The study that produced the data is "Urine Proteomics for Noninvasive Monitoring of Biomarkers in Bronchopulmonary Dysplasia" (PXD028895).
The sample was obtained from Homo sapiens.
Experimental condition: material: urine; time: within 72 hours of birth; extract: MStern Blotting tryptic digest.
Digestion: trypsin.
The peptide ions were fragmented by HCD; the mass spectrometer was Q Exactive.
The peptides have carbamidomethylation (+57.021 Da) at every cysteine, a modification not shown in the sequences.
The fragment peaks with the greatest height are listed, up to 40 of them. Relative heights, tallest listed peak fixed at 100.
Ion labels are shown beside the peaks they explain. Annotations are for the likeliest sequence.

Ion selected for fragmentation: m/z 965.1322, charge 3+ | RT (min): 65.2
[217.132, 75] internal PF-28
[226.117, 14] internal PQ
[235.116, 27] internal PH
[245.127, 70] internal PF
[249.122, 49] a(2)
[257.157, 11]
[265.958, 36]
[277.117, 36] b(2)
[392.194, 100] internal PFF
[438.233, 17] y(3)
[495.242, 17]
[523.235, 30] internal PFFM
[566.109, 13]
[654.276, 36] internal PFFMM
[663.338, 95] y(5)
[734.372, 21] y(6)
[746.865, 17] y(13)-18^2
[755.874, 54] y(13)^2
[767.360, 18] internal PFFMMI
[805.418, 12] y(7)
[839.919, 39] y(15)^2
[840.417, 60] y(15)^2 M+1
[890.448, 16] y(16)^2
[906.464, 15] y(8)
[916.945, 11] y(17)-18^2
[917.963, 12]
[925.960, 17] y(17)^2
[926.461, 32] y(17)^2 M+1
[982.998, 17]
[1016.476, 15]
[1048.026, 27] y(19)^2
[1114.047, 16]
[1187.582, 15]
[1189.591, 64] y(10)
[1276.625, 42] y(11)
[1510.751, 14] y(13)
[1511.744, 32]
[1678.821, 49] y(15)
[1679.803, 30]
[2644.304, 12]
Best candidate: FEPFFMMIATPAPHSPWTAAPQYQK (99%)
Chemical formula: C138H193N31O34S2
Error: -0.7 ppm
Protein: N-acetylglucosamine-6-sulfatase (GNS, P15586)
Taxon: Homo sapiens
Precursor neutral mass: 2892.375 Da
Stretches of unproven order: F1-E2, P3-M6, M7-I8, P11-A12, P13-H14, P16-W17, P21-Q22, Y23-K25